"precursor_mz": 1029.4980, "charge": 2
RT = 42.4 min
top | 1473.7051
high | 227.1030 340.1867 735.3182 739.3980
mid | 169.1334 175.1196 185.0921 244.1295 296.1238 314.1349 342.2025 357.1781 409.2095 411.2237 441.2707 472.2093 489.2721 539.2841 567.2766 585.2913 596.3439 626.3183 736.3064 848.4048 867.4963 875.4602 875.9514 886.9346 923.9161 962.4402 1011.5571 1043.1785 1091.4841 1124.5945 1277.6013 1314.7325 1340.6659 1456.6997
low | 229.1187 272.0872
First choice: ASSPELPVSVENIKQETDD
Assignment confidence: very likely, 90%
Elemental formula: C86H140N22O36
Monoisotopic mass: 2056.9801 Da
Share of listed intensity explained: 52%
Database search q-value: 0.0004
Organism: Homo sapiens
Order not shown by the fragments: A1-E5, P7-V8, S9-V10, K14-D19
Labelled peaks:
int SPE-H2O	296.1238
int SPE	314.1349
int PEL	340.1867
int ENI	357.1781
b5	472.2093
b6-H2O	567.2766
b6	585.2913
int PVSVEN	626.3183
y6	735.3182
y7	848.4048
y8	962.4402
y9	1091.4841
y11	1277.6013
y13-NH3	1456.6997
y13	1473.7051

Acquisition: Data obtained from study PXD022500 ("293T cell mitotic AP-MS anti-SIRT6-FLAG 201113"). The sample under study is from Homo sapiens. Experimental condition: strain: HEK293T; material: cells; treatment: paclitaxel (mitotic arrest); time: mitosis; medium: DMEM with 10% fetal bovine serum; extract: anti-FLAG immunoprecipitation, in-gel digest. Proteolysis was carried out with trypsin. Recorded with HCD fragmentation (instrument: Q Exactive HF).